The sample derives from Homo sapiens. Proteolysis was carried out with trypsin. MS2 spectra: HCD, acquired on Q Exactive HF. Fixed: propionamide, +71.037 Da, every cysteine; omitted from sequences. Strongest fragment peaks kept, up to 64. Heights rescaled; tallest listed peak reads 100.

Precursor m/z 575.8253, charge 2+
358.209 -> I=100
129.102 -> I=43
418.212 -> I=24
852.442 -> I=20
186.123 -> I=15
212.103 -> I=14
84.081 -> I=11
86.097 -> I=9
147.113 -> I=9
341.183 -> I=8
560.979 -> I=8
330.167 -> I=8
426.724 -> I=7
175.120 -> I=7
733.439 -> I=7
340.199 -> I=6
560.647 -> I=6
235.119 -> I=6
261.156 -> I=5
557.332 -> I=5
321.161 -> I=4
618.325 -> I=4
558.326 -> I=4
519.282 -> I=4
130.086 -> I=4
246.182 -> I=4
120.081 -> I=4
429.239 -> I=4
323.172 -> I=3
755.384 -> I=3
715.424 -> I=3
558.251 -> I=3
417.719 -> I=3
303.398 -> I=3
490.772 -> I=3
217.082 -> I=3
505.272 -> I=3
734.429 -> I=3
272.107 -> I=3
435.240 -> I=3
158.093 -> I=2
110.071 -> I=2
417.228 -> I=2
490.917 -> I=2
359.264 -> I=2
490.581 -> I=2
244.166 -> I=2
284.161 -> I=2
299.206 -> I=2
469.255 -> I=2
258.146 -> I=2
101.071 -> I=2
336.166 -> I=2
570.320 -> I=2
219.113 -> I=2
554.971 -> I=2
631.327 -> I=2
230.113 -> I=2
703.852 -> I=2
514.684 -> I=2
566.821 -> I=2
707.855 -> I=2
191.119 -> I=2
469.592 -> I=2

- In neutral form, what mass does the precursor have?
  1149.636 Da, from (m/z − 1.00728) × 2.

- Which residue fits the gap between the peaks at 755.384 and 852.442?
  The gap comes to 97.058. The residue that fits is proline (P), residue mass 97.053.

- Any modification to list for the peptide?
  No, there is none to report.

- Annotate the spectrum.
  84.081 [immonium K-NH3] | 86.097 [immonium L/I] | 110.071 [immonium H] | 129.102 [y1-H2O+] | 130.086 [y1-NH3+] | 147.113 [y1+] | 186.123 [GK internal] | 235.119 [PH internal] | 272.107 [PC internal] | 299.206 [b3+] | 321.161 [y2+] | 336.166 [PHT internal] | 417.719 [y7-H2O++] | 418.212 [y3+] | 426.724 [y7++] | 490.772 [y8++] | 519.282 [y9++] | 566.821 [precursor-H2O++] | 618.325 [y5+] | 715.424 [b7-H2O+] | 733.439 [b7+] | 755.384 [y6+] | 852.442 [y7+]

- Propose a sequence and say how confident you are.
  IGKPHTVPCK
Posterior probability: 99%
Competing matches: none close

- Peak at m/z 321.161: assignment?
  The peak at m/z 321.161 comes from y2+, that is, the last 2 residues (CK), charge 1+.